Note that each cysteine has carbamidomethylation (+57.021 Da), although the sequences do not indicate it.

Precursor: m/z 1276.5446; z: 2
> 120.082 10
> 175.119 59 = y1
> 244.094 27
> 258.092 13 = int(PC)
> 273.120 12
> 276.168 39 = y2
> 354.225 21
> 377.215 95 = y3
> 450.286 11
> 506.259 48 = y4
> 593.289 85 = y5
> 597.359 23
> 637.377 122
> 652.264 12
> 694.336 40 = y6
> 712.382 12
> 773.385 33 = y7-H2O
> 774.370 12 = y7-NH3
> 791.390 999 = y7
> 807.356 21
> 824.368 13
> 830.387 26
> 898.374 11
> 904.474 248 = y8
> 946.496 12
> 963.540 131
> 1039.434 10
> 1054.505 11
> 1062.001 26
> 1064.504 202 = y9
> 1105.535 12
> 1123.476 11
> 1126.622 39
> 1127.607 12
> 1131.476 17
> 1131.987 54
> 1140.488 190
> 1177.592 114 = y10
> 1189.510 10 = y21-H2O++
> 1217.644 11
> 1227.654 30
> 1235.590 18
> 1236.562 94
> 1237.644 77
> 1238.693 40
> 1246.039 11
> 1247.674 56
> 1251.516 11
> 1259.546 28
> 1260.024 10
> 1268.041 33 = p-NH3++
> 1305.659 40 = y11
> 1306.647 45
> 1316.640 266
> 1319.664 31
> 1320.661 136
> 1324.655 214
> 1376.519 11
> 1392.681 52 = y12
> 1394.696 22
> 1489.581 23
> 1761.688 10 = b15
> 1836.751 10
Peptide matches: {"(ac)-NPCSVNNGDCSQLCLPTSETTR": "99%"}
Mods: acetylation on the N-terminus
Elemental formula: C99H162N32O41S3
Precursor error: +0.4 ppm
Explained intensity: 52%
Cleavages seen: 12 of 21
Protein: Prolow-density lipoprotein receptor-related protein 1 (LRP1, Q07954)
Location: 1848-1869
Species: Homo sapiens
Order not shown by the fragments: N1-C10

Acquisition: organism=Homo sapiens. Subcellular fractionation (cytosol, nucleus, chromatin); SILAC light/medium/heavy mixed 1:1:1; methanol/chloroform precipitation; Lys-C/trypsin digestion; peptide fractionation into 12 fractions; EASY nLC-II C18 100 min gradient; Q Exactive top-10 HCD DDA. Experimental condition: material: cultured cells; method: SILAC triplex (light, medium, heavy), Q Exactive HCD DDA; mixed cell types: embryonic stem cells, embryonic stem cell-derived MSC, bone marrow-derived MSC; extract: cytosolic protein fraction; fraction: 1. Precursors were fragmented using HCD.